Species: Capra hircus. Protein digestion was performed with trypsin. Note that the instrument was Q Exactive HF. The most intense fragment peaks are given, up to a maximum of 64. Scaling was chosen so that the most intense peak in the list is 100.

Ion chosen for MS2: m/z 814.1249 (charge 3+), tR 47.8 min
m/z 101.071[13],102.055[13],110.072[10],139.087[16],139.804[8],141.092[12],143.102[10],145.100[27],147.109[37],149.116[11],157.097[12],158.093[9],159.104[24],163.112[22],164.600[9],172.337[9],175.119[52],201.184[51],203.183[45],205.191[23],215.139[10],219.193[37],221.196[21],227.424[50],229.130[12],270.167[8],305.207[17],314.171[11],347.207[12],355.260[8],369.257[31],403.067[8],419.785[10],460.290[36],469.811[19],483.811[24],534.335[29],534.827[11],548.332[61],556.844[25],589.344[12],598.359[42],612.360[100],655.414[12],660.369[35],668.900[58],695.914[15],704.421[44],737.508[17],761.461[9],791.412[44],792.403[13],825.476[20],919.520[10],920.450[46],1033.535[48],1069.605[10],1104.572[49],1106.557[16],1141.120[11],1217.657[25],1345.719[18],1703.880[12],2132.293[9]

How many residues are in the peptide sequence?
Peptide length = 16 residues.

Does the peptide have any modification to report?
Yes. Reportable: an iTRAQ 8-plex tag on the N-terminus and an iTRAQ 8-plex tag on K1.

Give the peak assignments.
y1 +R 175.119 | y3 +TA 347.207 | y4 +L 460.290 | y6 +AE 660.369 | y7 +M 791.412 | y8 +E 920.450 | y9 +L 1033.535 | y10 +A 1104.572 | y11 +L 1217.657 | y12 +Q 1345.719 | y15 +TQE 1703.880 | b1 +(+304.21)-K(+304.21) 737.508 | b1++ 369.257 | b2++ +T 419.785 | b3++ +Q 483.811 | b4++ +E 548.332 | b5++ +Q 612.360 | b6++ +L 668.900 | b7++ +A 704.421 | b9++ +LE 825.476 | y1-NH3 158.093 | y2-NH3 229.130 | b7-NH3++ 695.914 | int LT 215.139 | int ALE 314.171 | immonium Q 101.071 | immonium E 102.055

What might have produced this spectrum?
(+304.21)-K(+304.21)TQEQLALEMAELTAR
Conf.: 0.99